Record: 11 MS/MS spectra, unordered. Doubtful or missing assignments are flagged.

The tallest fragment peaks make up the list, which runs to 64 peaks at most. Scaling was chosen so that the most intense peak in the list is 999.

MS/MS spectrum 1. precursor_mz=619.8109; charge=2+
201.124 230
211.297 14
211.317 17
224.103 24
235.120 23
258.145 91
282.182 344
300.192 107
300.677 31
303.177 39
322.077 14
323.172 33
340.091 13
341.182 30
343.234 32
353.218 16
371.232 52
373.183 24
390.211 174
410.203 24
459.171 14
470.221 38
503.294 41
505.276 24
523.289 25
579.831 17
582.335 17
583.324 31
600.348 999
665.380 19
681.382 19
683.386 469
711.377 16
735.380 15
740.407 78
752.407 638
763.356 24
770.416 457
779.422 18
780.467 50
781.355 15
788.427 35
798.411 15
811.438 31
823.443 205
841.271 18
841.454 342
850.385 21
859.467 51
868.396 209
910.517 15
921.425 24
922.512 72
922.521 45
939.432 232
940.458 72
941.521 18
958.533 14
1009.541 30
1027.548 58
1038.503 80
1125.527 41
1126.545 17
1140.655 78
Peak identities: [(201.124, "b2"), (258.145, "SVA internal"), (282.182, "b3-H2O"), (300.192, "b3"), (300.677, "y5++"), (303.177, "y2"), (340.091, "AST(+79.97) internal"), (343.234, "a4"), (353.218, "b4-H2O"), (371.232, "b4"), (373.183, "y3-NH3"), (390.211, "y3"), (470.221, "y8++"), (503.294, "y4"), (582.335, "y5-H2O"), (583.324, "y5-NH3"), (600.348, "y5"), (683.386, "y6-H3PO4"), (763.356, "y6-H2O"), (770.416, "y7-H3PO4"), (781.355, "y6"), (841.454, "y8-H3PO4"), (850.385, "y7-H2O"), (868.396, "y7"), (921.425, "y8-H2O"), (939.432, "y8"), (1027.548, "y10-H3PO4"), (1038.503, "y9"), (1125.527, "y10")]
Interpretation: LSVAST(+79.97)PISQR, probability 0.99
Precursor mass error: +0.4 ppm
Explained intensity: 70%
Cleavages seen: 9 of 10

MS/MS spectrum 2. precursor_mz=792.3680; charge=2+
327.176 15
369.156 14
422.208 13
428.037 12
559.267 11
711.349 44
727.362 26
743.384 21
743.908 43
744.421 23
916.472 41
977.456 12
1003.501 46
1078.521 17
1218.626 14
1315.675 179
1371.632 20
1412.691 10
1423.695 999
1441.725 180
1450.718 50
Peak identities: [(422.208, "y4"), (559.267, "y5"), (743.384, "precursor-H3PO4++"), (916.472, "y8"), (1003.501, "y9"), (1218.626, "y11"), (1315.675, "y12")]
Interpretation: TS(+79.97)PSKSPFLHSGMK, probability 0.70; else T(+79.97)SPSKSPFLHSGMK, probability 0.20

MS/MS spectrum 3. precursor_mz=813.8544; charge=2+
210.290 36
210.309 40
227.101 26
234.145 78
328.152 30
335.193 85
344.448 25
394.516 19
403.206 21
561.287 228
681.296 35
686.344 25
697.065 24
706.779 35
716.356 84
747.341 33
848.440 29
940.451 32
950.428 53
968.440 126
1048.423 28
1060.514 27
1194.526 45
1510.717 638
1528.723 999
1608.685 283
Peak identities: [(234.145, "y2"), (328.152, "PET internal"), (335.193, "y3"), (561.287, "y5"), (681.296, "b6-H3PO4"), (848.440, "y8"), (968.440, "b9-H3PO4"), (1060.514, "y10")]
Interpretation: ENS(+79.97)RPDSSLPETSK, probability 0.90
Precursor mass error: +0.5 ppm
Explained intensity: 21%
Cleavages seen: 5 of 13

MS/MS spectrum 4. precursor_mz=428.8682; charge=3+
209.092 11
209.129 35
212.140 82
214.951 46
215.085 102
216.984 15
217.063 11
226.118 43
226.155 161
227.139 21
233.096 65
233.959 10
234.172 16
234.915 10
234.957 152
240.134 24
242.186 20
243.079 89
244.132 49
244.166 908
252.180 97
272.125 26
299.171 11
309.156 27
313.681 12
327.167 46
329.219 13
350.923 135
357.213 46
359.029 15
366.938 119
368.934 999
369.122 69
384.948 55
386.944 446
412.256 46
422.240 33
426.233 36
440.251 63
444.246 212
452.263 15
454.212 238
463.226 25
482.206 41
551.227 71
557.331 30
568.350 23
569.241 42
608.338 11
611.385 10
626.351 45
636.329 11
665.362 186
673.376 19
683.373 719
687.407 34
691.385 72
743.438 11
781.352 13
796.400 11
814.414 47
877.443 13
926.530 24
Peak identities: [(226.155, "y2-H2O"), (227.139, "y2-NH3"), (233.096, "a2"), (243.079, "b2-H2O"), (244.166, "y2"), (687.407, "y6"), (926.530, "y9-H3PO4")]
Interpretation: EMGS(+79.97)LSIKDPK, probability 0.80; else EMGSLS(+79.97)IKDPK, probability 0.10

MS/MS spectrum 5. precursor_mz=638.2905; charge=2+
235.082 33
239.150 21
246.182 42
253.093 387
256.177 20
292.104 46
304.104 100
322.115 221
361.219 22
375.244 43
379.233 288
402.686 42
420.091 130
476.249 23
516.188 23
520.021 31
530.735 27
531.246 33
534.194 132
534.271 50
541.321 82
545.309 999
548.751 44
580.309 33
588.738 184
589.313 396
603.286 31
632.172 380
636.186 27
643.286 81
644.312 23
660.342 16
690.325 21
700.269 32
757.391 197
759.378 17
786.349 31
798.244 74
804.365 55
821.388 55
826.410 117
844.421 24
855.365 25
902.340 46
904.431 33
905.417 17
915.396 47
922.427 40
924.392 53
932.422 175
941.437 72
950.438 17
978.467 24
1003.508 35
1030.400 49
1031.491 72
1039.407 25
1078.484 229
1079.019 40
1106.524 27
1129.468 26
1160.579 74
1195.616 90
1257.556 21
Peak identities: [(239.150, "b2-NH3"), (246.182, "y2"), (256.177, "b2"), (402.686, "b7-H3PO4++"), (534.271, "b4"), (603.286, "b5-H3PO4"), (690.325, "b6-H3PO4"), (804.365, "b7-H3PO4"), (902.340, "b7"), (922.427, "y8-H3PO4"), (932.422, "b8-H3PO4"), (1030.400, "b8"), (1031.491, "b9-H3PO4"), (1129.468, "b9")]
Interpretation: VRYDS(+79.97)SNQVK, probability 0.70; else VRYDSS(+79.97)NQVK, probability 0.30

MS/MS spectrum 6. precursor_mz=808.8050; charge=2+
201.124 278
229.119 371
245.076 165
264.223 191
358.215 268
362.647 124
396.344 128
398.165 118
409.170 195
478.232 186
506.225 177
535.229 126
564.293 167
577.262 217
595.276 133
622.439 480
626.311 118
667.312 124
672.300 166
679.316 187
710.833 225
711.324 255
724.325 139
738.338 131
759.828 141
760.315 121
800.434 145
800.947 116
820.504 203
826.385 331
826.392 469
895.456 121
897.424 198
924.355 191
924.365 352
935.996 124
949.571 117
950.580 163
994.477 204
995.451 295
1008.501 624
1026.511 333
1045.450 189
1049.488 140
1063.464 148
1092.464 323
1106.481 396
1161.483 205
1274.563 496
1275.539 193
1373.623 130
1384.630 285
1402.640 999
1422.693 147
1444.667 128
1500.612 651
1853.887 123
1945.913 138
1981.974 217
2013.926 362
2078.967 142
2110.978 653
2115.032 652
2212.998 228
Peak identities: [(245.076, "b2"), (358.215, "y3"), (564.293, "y5-H3PO4"), (595.276, "b6-H3PO4"), (679.316, "y6-H3PO4"), (759.828, "precursor-H3PO4++"), (826.385, "y7-H3PO4"), (897.424, "y8-H3PO4"), (924.365, "y7"), (994.477, "y9-H3PO4"), (1092.464, "y9"), (1161.483, "y10-H3PO4"), (1274.563, "y11-H3PO4")]
Interpretation: EDLS(+79.97)PAFDHS(+79.97)PNK, probability 0.99
Precursor mass error: -0.1 ppm
Explained intensity: 20%
Cleavages seen: 4 of 12

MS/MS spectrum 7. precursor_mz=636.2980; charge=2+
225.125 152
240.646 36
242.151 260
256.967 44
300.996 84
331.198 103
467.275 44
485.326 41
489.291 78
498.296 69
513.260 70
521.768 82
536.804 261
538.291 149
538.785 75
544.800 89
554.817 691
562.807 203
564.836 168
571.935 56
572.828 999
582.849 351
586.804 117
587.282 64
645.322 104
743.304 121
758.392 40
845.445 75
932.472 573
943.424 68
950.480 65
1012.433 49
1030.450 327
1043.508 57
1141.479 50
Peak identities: [(225.125, "b2-NH3"), (242.151, "b2"), (331.198, "y3"), (645.322, "y7-H3PO4"), (743.304, "y7"), (758.392, "y8-H3PO4"), (845.445, "y9-H3PO4"), (932.472, "y10-H3PO4"), (943.424, "y9"), (1012.433, "y10-H2O"), (1030.450, "y10"), (1141.479, "y11-NH3")]
Interpretation: IQSSLSSAS(+79.97)PSK, probability 0.45; else IQSSLS(+79.97)SASPSK, probability 0.25; else IQSSLSS(+79.97)ASPSK, probability 0.15

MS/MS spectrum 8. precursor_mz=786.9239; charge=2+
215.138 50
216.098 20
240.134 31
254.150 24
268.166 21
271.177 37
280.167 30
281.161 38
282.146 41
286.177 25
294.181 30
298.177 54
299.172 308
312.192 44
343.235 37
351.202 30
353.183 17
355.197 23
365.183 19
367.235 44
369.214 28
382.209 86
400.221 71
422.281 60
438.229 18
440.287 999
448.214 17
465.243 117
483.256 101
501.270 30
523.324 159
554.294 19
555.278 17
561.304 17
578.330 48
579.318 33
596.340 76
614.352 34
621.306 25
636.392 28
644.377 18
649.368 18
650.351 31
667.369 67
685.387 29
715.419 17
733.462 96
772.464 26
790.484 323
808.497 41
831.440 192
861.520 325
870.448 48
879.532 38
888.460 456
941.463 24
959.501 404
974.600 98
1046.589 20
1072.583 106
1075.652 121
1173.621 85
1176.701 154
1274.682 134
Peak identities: [(215.138, "LT internal"), (268.166, "GPL internal"), (271.177, "a3"), (281.161, "b3-H2O"), (282.146, "b3-NH3"), (286.177, "ALT internal"), (294.181, "PPV internal"), (299.172, "b3"), (343.235, "y3"), (367.235, "y7-H3PO4++"), (382.209, "b4-H2O"), (400.221, "b4"), (440.287, "y4"), (483.256, "b5-H2O"), (501.270, "b5"), (523.324, "y5-H3PO4"), (596.340, "b6-H2O"), (614.352, "b6"), (621.306, "y5"), (685.387, "b7"), (733.462, "y7-H3PO4"), (790.484, "y8-H3PO4"), (831.440, "y7"), (861.520, "y9-H3PO4"), (870.448, "y8-H2O"), (888.460, "y8"), (959.501, "y9"), (974.600, "y10-H3PO4"), (1072.583, "y10"), (1075.652, "y11-H3PO4"), (1173.621, "y11"), (1176.701, "y12-H3PO4"), (1274.682, "y12")]
Interpretation: NALTTLAGPLT(+79.97)PPVK, probability 0.99
Precursor mass error: +0.5 ppm
Explained intensity: 83%
Cleavages seen: 9 of 14

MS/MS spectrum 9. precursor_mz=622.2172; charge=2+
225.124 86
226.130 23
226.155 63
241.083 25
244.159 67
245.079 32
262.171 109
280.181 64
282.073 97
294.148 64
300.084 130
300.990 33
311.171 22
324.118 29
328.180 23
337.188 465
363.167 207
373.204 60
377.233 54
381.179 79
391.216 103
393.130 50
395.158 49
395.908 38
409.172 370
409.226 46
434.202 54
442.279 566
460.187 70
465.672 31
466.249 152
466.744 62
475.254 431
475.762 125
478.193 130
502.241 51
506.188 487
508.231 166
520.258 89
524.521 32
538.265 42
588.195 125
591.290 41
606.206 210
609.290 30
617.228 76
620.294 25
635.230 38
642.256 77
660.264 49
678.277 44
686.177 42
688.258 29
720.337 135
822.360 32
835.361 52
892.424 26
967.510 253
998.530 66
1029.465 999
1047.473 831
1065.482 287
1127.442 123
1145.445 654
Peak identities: [(294.148, "y2"), (363.167, "y3-H3PO4"), (591.290, "y5-H3PO4")]
Interpretation: YDEM(+15.99)VES(+79.97)M(+15.99)K, probability 0.90
Precursor mass error: +1.0 ppm
Explained intensity: 3%
Cleavages seen: 1 of 8

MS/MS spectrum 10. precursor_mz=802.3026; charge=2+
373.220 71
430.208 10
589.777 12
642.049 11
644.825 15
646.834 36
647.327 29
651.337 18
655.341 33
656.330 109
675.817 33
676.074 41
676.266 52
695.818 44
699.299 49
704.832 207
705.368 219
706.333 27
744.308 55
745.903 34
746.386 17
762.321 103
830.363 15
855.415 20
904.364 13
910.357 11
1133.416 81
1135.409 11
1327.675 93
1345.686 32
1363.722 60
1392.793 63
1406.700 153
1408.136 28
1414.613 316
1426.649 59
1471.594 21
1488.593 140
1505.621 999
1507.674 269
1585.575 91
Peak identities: [(373.220, "y3"), (430.208, "b4"), (676.266, "b6"), (830.363, "y7-H3PO4"), (904.364, "b8"), (1133.416, "b10-H3PO4")]
Interpretation: RGSEMDNNC(+57.02)S(+79.97)PTR, probability 0.90
Precursor mass error: -0.6 ppm
Explained intensity: 7%
Cleavages seen: 4 of 12

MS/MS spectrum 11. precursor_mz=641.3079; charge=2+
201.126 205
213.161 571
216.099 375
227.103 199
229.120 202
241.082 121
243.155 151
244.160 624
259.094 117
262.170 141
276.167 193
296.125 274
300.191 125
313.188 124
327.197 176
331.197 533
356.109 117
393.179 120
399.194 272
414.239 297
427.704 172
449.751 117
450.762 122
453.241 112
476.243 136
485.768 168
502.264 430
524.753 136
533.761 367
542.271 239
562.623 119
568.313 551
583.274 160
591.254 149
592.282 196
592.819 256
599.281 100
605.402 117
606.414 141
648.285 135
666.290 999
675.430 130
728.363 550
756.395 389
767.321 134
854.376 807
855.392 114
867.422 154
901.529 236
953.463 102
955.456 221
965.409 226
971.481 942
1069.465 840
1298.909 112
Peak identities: [(201.126, "LS internal"), (213.161, "b2"), (216.099, "SQ internal"), (300.191, "b3"), (313.188, "y3-H2O"), (331.197, "y3"), (414.239, "y4-H3PO4"), (568.313, "y6-H3PO4"), (583.274, "y11-NH3++"), (648.285, "y6-H2O"), (666.290, "y6"), (756.395, "y8-H3PO4"), (767.321, "y7"), (854.376, "y8"), (965.409, "y9-NH3"), (971.481, "y10-H3PO4"), (1069.465, "y10")]
Interpretation: VLSQSTPGT(+79.97)PSK, probability 0.95; else VLSQSTPGTPS(+79.97)K, probability 0.05
Precursor mass error: -0.1 ppm
Explained intensity: 50%
Cleavages seen: 6 of 11

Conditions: Sample from Homo sapiens. Cleavage enzyme: trypsin. Measurements were performed with Q Exactive HF-X as the instrument. Fragments with a clear isotope pattern were recalculated as singly charged ions.